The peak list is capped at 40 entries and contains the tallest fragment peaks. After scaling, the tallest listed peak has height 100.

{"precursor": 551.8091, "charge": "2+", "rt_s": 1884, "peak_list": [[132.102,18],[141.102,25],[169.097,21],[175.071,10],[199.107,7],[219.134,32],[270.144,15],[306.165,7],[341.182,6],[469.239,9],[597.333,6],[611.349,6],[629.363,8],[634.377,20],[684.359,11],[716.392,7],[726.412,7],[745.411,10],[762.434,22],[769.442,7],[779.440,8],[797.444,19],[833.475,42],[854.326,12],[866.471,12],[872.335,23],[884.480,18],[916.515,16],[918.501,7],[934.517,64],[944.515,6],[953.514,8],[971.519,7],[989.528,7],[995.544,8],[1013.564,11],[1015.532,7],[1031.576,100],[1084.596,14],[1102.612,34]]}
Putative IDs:
- APTAQKSLSSL, 0.99
Theoretical neutral mass: 1101.6030 Da
Precursor error: +0.6 ppm
Fragment ions: 132.102 = y1, 219.134 = y2, 306.165 = y3, 634.377 = y6, 762.434 = y7, 833.475 = y8, 934.517 = y9, 1031.576 = y10, 169.097 = b2, 270.144 = b3, 341.182 = b4, 469.239 = b5, 597.333 = b6, 684.359 = b7, 797.444 = b8, 884.480 = b9, 971.519 = b10, 745.411 = y7-NH3, 916.515 = y9-H2O, 1013.564 = y10-H2O, 779.440 = b8-H2O, 866.471 = b9-H2O, 953.514 = b10-H2O, 141.102 = a2, 1102.612 = precursor, 175.071 = int SS, 199.107 = int PT

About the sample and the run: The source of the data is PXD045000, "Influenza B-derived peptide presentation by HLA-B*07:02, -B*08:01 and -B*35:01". Sample organism: Homo sapiens. Experimental condition: strain: C1R.B*07:02; material: B-lymphoblastoid cells; genotype: transfected with HLA-B*07:02; treatment: uninfected; extract: HLA class I peptides immunopurified with W6/32 antibody; fraction: pool 3. Sample preparation did not include digestion with a protease. These spectra were measured on Q Exactive.